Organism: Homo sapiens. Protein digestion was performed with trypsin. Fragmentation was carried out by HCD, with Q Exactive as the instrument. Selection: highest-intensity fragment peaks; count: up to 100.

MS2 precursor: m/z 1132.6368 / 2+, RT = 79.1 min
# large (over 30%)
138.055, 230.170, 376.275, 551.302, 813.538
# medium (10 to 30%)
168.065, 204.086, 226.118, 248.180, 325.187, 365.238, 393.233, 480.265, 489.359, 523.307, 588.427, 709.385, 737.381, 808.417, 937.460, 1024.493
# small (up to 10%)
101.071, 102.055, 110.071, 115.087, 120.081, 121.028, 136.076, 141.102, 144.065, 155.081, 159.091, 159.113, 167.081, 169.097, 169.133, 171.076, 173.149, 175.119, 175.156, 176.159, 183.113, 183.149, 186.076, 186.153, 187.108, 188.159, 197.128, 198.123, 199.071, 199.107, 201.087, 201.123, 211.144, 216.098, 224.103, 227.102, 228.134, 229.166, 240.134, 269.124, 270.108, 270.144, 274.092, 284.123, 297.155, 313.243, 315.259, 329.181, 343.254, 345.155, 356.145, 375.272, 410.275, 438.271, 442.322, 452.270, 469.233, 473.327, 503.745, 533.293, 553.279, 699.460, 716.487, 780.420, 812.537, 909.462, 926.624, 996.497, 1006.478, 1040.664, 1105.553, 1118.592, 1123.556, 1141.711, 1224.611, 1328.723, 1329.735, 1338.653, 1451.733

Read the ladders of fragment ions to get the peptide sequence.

The precursor's neutral mass is 2263.259 Da, given m/z 1132.6368 and charge 2+.

y ions read from the C-terminal end; the starting point is water plus a proton (19.018):
y1 376.275: +357.257 = K(+229.16)
y2 489.359: +113.084 = L/I
y3 588.427: +99.068 = V
y4 716.487: +128.060 = Q
y5 813.538: +97.051 = P
y6 926.624: +113.086 = L/I
y7 1040.664: +114.040 = N
y8 1141.711: +101.047 = T
Intact peptide (MH+) less the final y ion: 1122.56 = a gap that this step does not resolve

Starting from a proton (1.007), the b series reads from the N-terminus:
b1 393.233: +392.226 = Y with the terminal +229.16
b2 480.265: +87.032 = S
b3 551.302: +71.037 = A
b4 737.381: +186.079 = W
b5 808.417: +71.036 = A
b6 937.460: +129.043 = E
b7 1024.493: +87.033 = S
b8 1123.556: +99.063 = V
b9 1224.611: +101.055 = T
b10 1338.653: +114.042 = N
b11 1451.733: +113.080 = L/I

[+229.1629]-YSAWAESVTNLPQVIK[+229.1629] matches; calculated mass 2263.262 Da. The mass differences alone cannot distinguish L from I.

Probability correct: 99%
Peak identities: whole tag 230.170; y1 376.275; y5 813.538; b3 551.302; b2 480.265; y2 489.359; PQ internal 226.118; b4 737.381; b1 393.233; NLP internal 325.187; b5 808.417; b6 937.460; y3 588.427; a1 365.238; b7 1024.493; a3 523.307; a4 709.385; immonium Y 136.076; b10 1338.653; SV-H2O internal 169.097; a2 452.270; immonium W 159.091; b8-H2O 1105.553; b7-H2O 1006.478; TN internal 216.098; LP-CO internal 183.149; b11 1451.733; y6 926.624; immonium Q 101.071; b8 1123.556; b3-H2O 533.293; LPQV internal 438.271; y8 1141.711; y4 716.487; b9 1224.611; a6 909.462; PQ-CO internal 198.123; immonium E 102.055; VT internal 201.123; a5 780.420; TNL internal 329.181; a7 996.497; SAW internal 345.155; SV-CO internal 159.113; y7 1040.664; SV internal 187.108; NL internal 228.134; LP internal 211.144; VT-H2O internal 183.113; y4-NH3 699.460; AE internal 201.087